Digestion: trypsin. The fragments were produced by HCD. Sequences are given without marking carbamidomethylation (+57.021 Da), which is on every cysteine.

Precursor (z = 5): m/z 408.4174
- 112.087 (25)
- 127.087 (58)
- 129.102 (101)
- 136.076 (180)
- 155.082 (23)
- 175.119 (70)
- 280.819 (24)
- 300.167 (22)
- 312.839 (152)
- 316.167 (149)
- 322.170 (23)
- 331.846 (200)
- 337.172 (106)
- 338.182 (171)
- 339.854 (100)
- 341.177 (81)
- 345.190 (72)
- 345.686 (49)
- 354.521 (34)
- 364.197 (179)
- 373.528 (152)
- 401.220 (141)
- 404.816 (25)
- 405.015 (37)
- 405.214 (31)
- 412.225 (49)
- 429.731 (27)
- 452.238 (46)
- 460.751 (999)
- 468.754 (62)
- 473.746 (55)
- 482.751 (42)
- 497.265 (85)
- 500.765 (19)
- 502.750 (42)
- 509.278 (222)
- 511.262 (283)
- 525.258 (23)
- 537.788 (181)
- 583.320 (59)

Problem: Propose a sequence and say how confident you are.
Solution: RTSGRDKYGPPVRTEYR
Probability correct: 99%
Other contenders: nothing close

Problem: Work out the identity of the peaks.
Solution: y_1 at 175.119, y_2 at 338.182, y_6++ at 412.225, y_7++ at 460.751, y_8++ at 509.278, y_8+++ at 339.854, y_9++ at 537.788, b_3 at 345.190, b_6++ at 337.172, b_7++ at 401.220, b_8++ at 482.751, b_8+++ at 322.170, b_9++ at 511.262, b_9+++ at 341.177, b_10+++ at 373.528, y_7-NH3++ at 452.238, y_8-NH3++ at 500.765, b_8-H2O++ at 473.746, b_9-NH3++ at 502.750, precursor-H2O^5 at 404.816, precursor-NH3^5 at 405.015, int GP-CO at 127.087, int GP at 155.082, int PVRTE at 583.320, imm(R-NH3) at 112.087, imm(Y) at 136.076, precursor-NH3^5 iso1 at 405.214

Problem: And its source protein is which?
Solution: Serine/arginine-rich splicing factor 6 (SRSF6, Q13247), residues 95 to 111.